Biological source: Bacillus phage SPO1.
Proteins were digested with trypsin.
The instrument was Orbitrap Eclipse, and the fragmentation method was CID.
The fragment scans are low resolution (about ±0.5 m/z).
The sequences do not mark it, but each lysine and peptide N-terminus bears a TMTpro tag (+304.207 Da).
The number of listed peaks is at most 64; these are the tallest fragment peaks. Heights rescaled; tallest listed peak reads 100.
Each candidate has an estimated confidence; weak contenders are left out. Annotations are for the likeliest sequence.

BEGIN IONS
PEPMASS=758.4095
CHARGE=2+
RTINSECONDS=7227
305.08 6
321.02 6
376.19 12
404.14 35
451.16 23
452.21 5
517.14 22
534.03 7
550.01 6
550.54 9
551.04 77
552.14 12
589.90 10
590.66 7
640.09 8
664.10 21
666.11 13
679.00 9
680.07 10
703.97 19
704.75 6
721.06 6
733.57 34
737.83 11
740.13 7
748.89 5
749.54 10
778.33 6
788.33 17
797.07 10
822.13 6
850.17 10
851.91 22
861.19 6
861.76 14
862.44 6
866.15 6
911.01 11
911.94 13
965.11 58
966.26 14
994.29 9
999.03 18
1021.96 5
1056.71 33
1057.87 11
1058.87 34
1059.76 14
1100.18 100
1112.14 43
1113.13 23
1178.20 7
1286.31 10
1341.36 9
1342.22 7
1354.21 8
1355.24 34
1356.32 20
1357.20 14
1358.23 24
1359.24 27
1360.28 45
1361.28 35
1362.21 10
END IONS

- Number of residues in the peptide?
  Length: 10 residues.

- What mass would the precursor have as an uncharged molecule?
  The calculation (m/z − 1.00728) × 2 returns 1514.804 Da.

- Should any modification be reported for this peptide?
  Negative.

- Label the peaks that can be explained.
  551.04 y4 | 666.11 y5 | 851.91 y7 | 999.03 y8 | 1112.14 y9 | 404.14 b1 | 517.14 b2 | 664.10 b3 | 721.06 b4 | 850.17 b5 | 965.11 b6 | 1178.20 b8 | 1341.36 b9 | 321.02 y2-NH3 | 534.03 y4-NH3 | 822.13 a5 | 552.14 y4 isotope | 966.26 b6 isotope | 1113.13 y9 isotope | 1342.22 b9 isotope

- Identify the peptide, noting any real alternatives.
  VLFGEDNVYR, probability 0.99